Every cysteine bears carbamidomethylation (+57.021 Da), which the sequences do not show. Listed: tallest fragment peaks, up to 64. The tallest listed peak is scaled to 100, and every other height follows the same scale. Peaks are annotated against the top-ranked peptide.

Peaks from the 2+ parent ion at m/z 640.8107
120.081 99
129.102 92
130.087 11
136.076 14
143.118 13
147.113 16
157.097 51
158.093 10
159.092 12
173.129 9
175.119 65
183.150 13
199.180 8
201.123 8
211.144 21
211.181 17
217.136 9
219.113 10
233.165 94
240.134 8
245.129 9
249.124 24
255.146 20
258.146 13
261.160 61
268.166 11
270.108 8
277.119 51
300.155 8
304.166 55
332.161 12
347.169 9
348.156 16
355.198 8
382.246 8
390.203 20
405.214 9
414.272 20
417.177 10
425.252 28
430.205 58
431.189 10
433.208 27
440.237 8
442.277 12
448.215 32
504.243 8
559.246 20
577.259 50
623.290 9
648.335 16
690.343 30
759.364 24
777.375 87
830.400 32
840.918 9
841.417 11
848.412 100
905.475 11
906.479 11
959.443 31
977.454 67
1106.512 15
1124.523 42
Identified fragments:
  120.081 imm F
  129.102 a1
  157.097 b1
  158.093 y1-17
  173.129 internal SI-28
  175.119 y1
  201.123 internal SI
  249.124 internal FE-28
  277.119 internal FE
  304.166 b2
  347.169 y3
  348.156 internal FEA
  405.214 a3
  430.205 y4-18
  431.189 y4-17
  433.208 b3
  448.215 y4
  504.243 b4
  559.246 y5-18
  577.259 y5
  690.343 y6
  759.364 y7-18
  777.375 y7
  830.400 y8-18
  848.412 y8
  959.443 y9-18
  977.454 y9
  1124.523 y10
Top candidate: (carb)-LFEASIETGDR
Match probability: 0.99
Modified residues: carbamylation on the N-terminus | Monoisotopic mass: 1279.6044 Da | Precursor mass error: +1.9 ppm | Matched intensity: 66% | Cleavages seen: 9 of 10 | Organism: Homo sapiens | Observed mass: 1279.607 Da

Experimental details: Species sampled: Homo sapiens. Digestion protease: trypsin. Method used for fragmentation: HCD.